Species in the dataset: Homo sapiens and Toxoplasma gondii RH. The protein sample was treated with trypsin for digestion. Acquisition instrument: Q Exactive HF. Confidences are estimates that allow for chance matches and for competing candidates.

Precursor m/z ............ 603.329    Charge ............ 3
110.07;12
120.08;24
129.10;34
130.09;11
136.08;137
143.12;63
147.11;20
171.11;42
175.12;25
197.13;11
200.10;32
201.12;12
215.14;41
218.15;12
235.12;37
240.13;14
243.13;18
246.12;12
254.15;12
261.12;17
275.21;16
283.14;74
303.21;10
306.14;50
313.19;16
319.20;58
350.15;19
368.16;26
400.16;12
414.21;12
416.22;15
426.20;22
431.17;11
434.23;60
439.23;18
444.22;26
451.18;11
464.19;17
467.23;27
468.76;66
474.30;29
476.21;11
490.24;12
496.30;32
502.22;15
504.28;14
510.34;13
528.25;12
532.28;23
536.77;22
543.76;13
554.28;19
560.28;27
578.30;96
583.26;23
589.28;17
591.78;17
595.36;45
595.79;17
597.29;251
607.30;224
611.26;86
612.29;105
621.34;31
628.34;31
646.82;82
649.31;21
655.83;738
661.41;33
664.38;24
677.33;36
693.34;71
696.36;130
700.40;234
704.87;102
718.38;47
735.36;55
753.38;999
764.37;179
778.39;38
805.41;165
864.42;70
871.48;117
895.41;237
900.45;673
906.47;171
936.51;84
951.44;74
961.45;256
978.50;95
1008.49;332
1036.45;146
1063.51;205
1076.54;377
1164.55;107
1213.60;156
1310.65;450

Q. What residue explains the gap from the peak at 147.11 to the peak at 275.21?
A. Delta = 128.10; match: lysine (K) (residue mass 128.09).

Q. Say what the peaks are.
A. Imm-H at 110.07; Imm-F at 120.08; y1-18 at 129.10; y1-17 at 130.09; a2 at 143.12; y1 at 147.11; b2 at 171.11; y2 at 275.21; int. PHD at 350.15; int. PEAQ at 426.20; int. PHDN at 464.19; y4 at 474.30; y10^2 at 607.30; int. PHDNF at 611.26; y11-18^2 at 646.82; y11^2 at 655.83; y6 at 700.40; y9 at 1076.54; y10 at 1213.60; y11 at 1310.65

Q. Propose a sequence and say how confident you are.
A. AVLTIPHDNFPEAQKK
Estimated probability: 0.99
Probable co-eluting peptide: AAYFGVYDTAK [z=2] - y2 at 218.15; b3 at 306.14; y3 at 319.20; y4 at 434.23; y5 at 597.29; y6 at 696.36; y7 at 753.38; y8 at 900.45; y9 at 1063.51